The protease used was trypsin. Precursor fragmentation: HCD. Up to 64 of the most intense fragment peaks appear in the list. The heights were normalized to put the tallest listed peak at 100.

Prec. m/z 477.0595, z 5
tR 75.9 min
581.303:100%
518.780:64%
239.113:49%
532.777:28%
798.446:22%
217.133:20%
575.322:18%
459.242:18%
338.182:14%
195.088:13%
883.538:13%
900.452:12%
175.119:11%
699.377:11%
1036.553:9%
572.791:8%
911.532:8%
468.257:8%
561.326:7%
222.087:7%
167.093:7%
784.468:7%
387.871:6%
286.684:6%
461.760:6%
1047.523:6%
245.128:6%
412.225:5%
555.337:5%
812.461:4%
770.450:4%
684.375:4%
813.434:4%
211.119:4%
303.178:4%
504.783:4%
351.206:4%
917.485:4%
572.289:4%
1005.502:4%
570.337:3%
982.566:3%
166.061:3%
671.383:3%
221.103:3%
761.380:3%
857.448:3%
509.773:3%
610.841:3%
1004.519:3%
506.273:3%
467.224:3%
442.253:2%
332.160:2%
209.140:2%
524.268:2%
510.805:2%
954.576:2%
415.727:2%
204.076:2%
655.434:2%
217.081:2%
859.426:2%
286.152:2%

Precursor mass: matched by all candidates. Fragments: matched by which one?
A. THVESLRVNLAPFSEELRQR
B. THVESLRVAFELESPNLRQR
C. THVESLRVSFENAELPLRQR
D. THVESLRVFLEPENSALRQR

The answer is A.

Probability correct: 99%
Peak annotations: y1 = 175.119 | a2 = 211.119 | int(ES) = 217.081 | int(PF-CO) = 217.133 | b2-H2O = 221.103 | b2 = 239.113 | int(PF) = 245.128 | y2-NH3 = 286.152 | y4++ = 286.684 | y2 = 303.178 | int(PFS) = 332.160 | b3 = 338.182 | y5++ = 351.206 | y9+++ = 387.871 | b7++ = 412.225 | y6++ = 415.727 | y3-NH3 = 442.253 | y7++ = 459.242 | b8++ = 461.760 | b4 = 467.224 | b9-H2O++ = 509.773 | b9++ = 518.780 | y8-NH3++ = 524.268 | y8++ = 532.777 | y4-NH3 = 555.337 | y9-NH3++ = 572.791 | b10++ = 575.322 | y9++ = 581.303 | b11++ = 610.841 | y5-NH3 = 684.375 | y7-NH3 = 900.452 | y7 = 917.485 | b9 = 1036.553 | y8-NH3 = 1047.523